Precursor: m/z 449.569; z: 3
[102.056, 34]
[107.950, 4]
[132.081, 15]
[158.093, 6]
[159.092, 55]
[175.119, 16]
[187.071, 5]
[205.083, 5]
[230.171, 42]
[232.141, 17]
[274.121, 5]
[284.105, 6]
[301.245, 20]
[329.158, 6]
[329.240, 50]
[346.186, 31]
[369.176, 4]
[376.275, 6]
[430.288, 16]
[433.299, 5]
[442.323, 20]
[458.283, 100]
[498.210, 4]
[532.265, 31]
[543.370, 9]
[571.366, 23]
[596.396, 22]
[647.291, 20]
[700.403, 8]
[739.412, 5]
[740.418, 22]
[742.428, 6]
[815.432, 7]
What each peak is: y1 +R at 175.12; y2 +G at 232.14; y3 +N at 346.19; y4 +W at 532.27; y5 +D at 647.29; b1 +(tmt)-V at 329.24; b2 +E at 458.28; b3 +L at 571.37; b4 +E at 700.40; b5 +D at 815.43; y1-NH3 at 158.09; y3-NH3 at 329.16; a1 at 301.25; a2 at 430.29; a3 at 543.37; E immonium at 102.06; W immonium at 159.09; tag ion at 230.17
Peptide candidates: {"(tmt)-VELEDWNGR": 0.99}
Mods: a TMT 6/10/11-plex tag on the N-terminus; Molecular formula: C56[13C]4H92N15[15N]O19; Calculated mass: 1345.6829 Da; Share of listed intensity explained: 79%; Protein's organism: Homo sapiens; Neutral mass: 1345.685 Da

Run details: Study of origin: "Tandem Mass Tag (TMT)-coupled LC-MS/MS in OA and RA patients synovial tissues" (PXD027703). Origin (species): Homo sapiens. Sample details: run type: fraction series; material: synovial tissue; mixed groups: rheumatoid arthritis pools and osteoarthritis pools; extract: high pH reversed-phase peptide fraction. The protein sample was treated with trypsin for digestion. For these measurements the instrument was Q Exactive and fragmentation was done by HCD.